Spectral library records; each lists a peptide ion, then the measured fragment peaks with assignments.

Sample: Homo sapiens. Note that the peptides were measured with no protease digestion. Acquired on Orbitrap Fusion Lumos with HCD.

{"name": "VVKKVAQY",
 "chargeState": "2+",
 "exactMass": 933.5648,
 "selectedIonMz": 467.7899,
 "productMz": [110.071, 112.051, 127.086, 129.102, 132.065, 136.076, 143.118, 145.097, 152.057, 155.082, 159.076, 159.112, 165.055, 171.076, 171.141, 171.149, 173.092, 182.081, 186.124, 189.087, 199.144, 200.103, 214.142, 216.098, 244.128, 246.108, 257.197, 292.129, 299.171, 321.737, 356.265, 360.207, 368.720, 386.256, 418.256, 427.303, 444.246, 449.829, 455.335, 459.275, 462.888, 485.259, 509.270, 520.795, 527.263, 534.792, 538.334, 545.779, 546.031, 555.361, 567.539, 567.790, 591.312, 608.340, 625.437, 637.403, 654.431, 670.340, 672.814, 719.410, 736.434, 753.497, 762.387, 835.502],
 "I": [89, 177, 95, 586, 64, 183, 123, 119, 316, 94, 71, 72, 106, 82, 54, 895, 52, 229, 50, 55, 253, 87, 47, 48, 46, 61, 59, 87, 59, 70, 95, 81, 84, 71, 210, 79, 79, 122, 70, 119, 53, 58, 73, 77, 67, 66, 153, 137, 102, 256, 167, 50, 60, 235, 47, 96, 130, 52, 59, 263, 1000, 80, 51, 196],
 "ann": ["", "", "", "", "", "immonium Y", "", "", "", "", "", "", "", "", "", "a2", "", "y1", "", "", "b2", "internal AQ", "", "", "", "", "internal KK", "y2-H2O", "internal VAQ", "", "internal VKK", "y6-NH3^2", "y6^2", "", "y7^2", "internal KKVA", "", "", "b4", "precursor-NH3^2", "", "", "", "", "", "", "", "", "", "", "", "", "y5-NH3", "y5", "b6", "", "", "", "", "y6-NH3", "y6", "b7", "", "y7"]}
Match probability: 95%

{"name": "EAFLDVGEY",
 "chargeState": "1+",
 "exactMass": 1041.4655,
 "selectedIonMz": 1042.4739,
 "productMz": [120.081, 129.102, 136.076, 152.056, 155.081, 157.097, 159.076, 173.092, 178.215, 182.081, 183.076, 187.071, 187.108, 199.071, 201.087, 215.102, 217.134, 219.112, 226.118, 229.118, 233.165, 245.129, 255.134, 261.160, 272.124, 286.139, 293.113, 300.155, 302.150, 303.134, 316.113, 330.145, 332.197, 344.145, 348.155, 350.134, 368.145, 376.186, 401.166, 402.201, 415.179, 415.232, 417.177, 443.228, 445.172, 446.202, 447.223, 467.215, 512.250, 514.252, 530.261, 543.256, 546.278, 558.255, 562.256, 576.265, 630.311, 642.326, 643.326, 762.400, 790.394, 798.382, 894.435, 895.439],
 "I": [817, 84, 101, 97, 105, 70, 71, 129, 65, 138, 150, 233, 167, 74, 512, 176, 174, 156, 68, 217, 193, 140, 104, 261, 167, 141, 157, 101, 160, 80, 110, 303, 66, 161, 734, 71, 84, 1000, 106, 142, 308, 175, 134, 199, 70, 130, 130, 72, 64, 64, 74, 90, 107, 258, 89, 302, 113, 64, 93, 65, 70, 65, 107, 445],
 "ann": ["immonium F", "", "immonium Y", "", "", "", "", "a2", "", "y1", "", "", "", "", "b2", "", "", "", "", "", "", "", "", "", "internal DVG", "internal VGE", "y2-H2O", "", "", "", "", "", "internal AFL", "", "b3", "y3-H2O", "y3", "internal FLD", "internal DVGE", "", "", "", "", "b4-H2O", "", "", "internal AFLD", "y4", "", "", "", "", "", "b5-H2O", "", "b5", "", "", "", "", "", "", "", ""]}
Match probability: 99%

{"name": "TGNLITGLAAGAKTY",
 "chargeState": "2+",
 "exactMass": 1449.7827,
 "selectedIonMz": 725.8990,
 "productMz": [120.081, 129.102, 136.076, 155.082, 159.076, 172.072, 178.212, 178.222, 182.081, 184.170, 187.108, 200.139, 203.103, 216.123, 229.155, 240.134, 257.161, 273.119, 283.127, 285.156, 313.186, 341.182, 341.219, 358.208, 368.193, 386.203, 411.224, 417.181, 441.245, 452.215, 454.265, 467.814, 471.256, 471.292, 476.819, 482.263, 499.289, 517.858, 524.284, 533.834, 539.284, 542.296, 574.875, 610.320, 618.407, 670.386, 681.355, 697.375, 709.389, 753.424, 768.465, 771.435, 794.442, 851.463, 869.555, 884.521, 923.450, 934.501, 952.509, 983.592, 1065.594, 1152.731, 1178.677, 1267.761],
 "I": [173, 374, 178, 62, 114, 66, 73, 70, 97, 70, 105, 134, 66, 107, 76, 65, 69, 770, 76, 100, 73, 110, 58, 305, 69, 545, 138, 75, 78, 63, 220, 119, 79, 129, 134, 157, 101, 107, 69, 91, 139, 113, 102, 210, 323, 166, 196, 66, 58, 69, 74, 199, 69, 338, 102, 79, 60, 62, 1000, 61, 521, 111, 108, 73],
 "ann": ["", "", "immonium Y", "", "b2", "internal GN", "", "", "y1", "", "", "internal AK", "", "", "", "", "internal GAK", "b3", "y2", "internal GNL", "internal GLAA", "y7^2", "internal NLI", "a4", "b4-H2O", "b4", "y3", "", "", "", "", "", "", "a5", "", "y4", "b5", "", "", "", "y5", "", "", "y6", "", "", "y7", "", "", "", "", "", "y8", "y9", "", "", "", "y10-H2O", "y10", "", "y11", "", "y12", ""]}
Match probability: 99%

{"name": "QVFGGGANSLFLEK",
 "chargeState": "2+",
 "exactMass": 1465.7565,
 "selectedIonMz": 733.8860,
 "productMz": [120.076, 120.081, 129.102, 130.086, 132.065, 136.075, 147.113, 155.118, 171.076, 182.129, 183.113, 200.139, 201.123, 205.097, 210.124, 211.107, 212.103, 228.134, 229.118, 243.134, 258.145, 261.159, 262.119, 276.155, 279.133, 343.161, 357.192, 358.176, 375.202, 389.238, 415.197, 444.223, 472.219, 529.240, 536.307, 572.286, 611.342, 620.318, 620.824, 649.393, 654.387, 716.376, 724.881, 736.425, 800.369, 801.359, 850.468, 872.505, 913.453, 921.508, 946.468, 964.490, 970.567, 971.573, 978.527, 1035.543, 1060.518, 1075.538, 1092.568, 1173.602, 1222.629, 1239.635, 1302.648, 1338.698],
 "I": [42, 534, 156, 49, 71, 95, 143, 61, 51, 212, 396, 922, 55, 66, 187, 100, 44, 413, 94, 44, 87, 46, 42, 183, 169, 323, 80, 102, 56, 153, 92, 42, 53, 78, 294, 41, 64, 47, 48, 76, 77, 47, 423, 174, 46, 47, 265, 44, 103, 95, 54, 42, 40, 46, 188, 307, 109, 54, 760, 90, 45, 1000, 43, 56],
 "ann": ["", "immonium F", "y1-H2O", "y1-NH3", "", "", "y1", "", "", "", "internal SL-H2O", "a2", "internal SL", "internal FG", "b2-H2O", "b2-NH3", "", "b2", "", "internal LE", "y2-H2O", "internal LF", "internal FGG", "y2", "", "", "b3-H2O", "b3-NH3", "b3", "y3", "b4-NH3", "", "b5-NH3", "b6-NH3", "y4", "", "", "y12^2", "y12^2 13C", "y5", "", "", "precursor-H2O^2", "y6", "b9-H2O", "b9-NH3", "y7", "", "b10-H2O", "y8", "", "", "", "", "y9", "y10", "b11-H2O", "y11-NH3", "y11", "b12-H2O", "", "y12", "b13-H2O", "y13"]}
Match probability: 99%